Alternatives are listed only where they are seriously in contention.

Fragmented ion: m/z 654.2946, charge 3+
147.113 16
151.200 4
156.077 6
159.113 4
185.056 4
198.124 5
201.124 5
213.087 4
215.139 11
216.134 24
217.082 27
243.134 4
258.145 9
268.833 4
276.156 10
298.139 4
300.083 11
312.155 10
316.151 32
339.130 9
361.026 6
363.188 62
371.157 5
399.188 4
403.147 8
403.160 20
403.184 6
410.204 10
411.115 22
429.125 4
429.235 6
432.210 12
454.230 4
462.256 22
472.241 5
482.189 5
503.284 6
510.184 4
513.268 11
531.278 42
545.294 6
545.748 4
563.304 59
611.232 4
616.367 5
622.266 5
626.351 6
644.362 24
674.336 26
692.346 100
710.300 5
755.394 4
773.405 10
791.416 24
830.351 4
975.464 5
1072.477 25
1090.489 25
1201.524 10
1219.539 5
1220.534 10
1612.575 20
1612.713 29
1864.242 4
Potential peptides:
  SKSEVIEDS[Phospho]DVETVSEK (high)
Mods: phosphorylation on S9
Formula: C77H130N19O38P
Cleavages seen: 12 of 16
Protein's organism: Homo sapiens
Precursor neutral mass: 1959.862 Da
Peak assignments: y(6) (692.346); y(3) (363.188); y(5) (563.304); b(5) (531.278); int SEV (316.151); int SE (217.082); y(6)-H2O (674.336); b(10)-H3PO4 (1072.477); y(10)-H3PO4 (1090.489); b(2) (216.134); b(6) (644.362); y(7) (791.416); y(4) (462.256); y(1) (147.113); b(4) (432.210); int IE-CO (215.139); b(5)-H2O (513.268); b(7) (773.405); y(2) (276.156); y(2)-H2O (258.145); a(5) (503.284); y(5)-H2O (545.294); b(6)-H2O (626.351); int SEVI (429.235); a(6) (616.367); y(9)-H3PO4 (975.464); int TV (201.124); b(2)-H2O (198.124); y(11)-H3PO4 (1219.539); int SEV-H2O (298.139); y(10)-H3PO4^2+ (545.748); b(7)-H2O (755.394); int IE (243.134)

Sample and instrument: The sample was sourced from Homo sapiens. Proteins were digested with trypsin. MS instrument: Q Exactive HF | fragmentation: CID.